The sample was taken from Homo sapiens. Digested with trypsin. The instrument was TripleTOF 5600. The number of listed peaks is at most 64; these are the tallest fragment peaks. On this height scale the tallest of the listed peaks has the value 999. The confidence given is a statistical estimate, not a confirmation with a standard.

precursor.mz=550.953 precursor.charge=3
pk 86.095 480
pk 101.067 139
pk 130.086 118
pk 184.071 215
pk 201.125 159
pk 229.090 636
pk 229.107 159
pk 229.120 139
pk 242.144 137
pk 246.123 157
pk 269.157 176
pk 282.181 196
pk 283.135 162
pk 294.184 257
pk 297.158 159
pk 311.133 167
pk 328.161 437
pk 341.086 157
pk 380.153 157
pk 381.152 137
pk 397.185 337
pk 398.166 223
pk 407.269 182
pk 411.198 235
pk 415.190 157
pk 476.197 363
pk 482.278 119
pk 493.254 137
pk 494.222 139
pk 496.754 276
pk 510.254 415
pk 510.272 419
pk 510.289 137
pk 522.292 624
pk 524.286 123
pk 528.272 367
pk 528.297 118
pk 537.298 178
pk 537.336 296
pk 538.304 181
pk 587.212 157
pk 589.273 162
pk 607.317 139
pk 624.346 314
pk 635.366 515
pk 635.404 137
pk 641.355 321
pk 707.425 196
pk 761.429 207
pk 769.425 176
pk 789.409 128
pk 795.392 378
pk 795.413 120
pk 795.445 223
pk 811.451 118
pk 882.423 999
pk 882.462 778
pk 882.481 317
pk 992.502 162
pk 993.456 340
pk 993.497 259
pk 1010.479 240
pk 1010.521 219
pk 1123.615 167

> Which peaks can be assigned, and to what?
294.184 y2+ +FK, 407.269 y3+ +L, 522.292 y4+ +D, 635.366 y5+ +I, 795.413 y6+ +C[Carbamidomethyl], 882.423 y7+ +S, 1010.479 y8+ +Q, 229.090 b2+ +NN, 328.161 b3+ +V, 415.190 b4+ +S, 528.272 b5+ +L, 641.355 b6+ +L, 769.425 b7+ +Q, 130.086 y1-NH3+, 992.502 y8-H2O+, 993.456 y8-NH3+, 496.754 y8-H2O++, 311.133 b3-NH3+, 397.185 b4-H2O+, 398.166 b4-NH3+, 510.272 b5-H2O+, 624.346 b6-NH3+, 86.095 imm(L/I)

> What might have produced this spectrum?
NNVSLLQSC[Carbamidomethyl]IDLFK
How sure: 0.99
Other contenders: n/a

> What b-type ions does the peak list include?
b2, b3, b4, b5, b6 and b7.

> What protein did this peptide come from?
Sorting nexin-5 (SNX5, Q9Y5X3), residues 389 to 402.

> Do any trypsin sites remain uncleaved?
It has none.

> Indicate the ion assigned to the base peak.
The ion observed at m/z 882.423 is y7+. It represents the last 7 residues (SCIDLFK), charge 1+.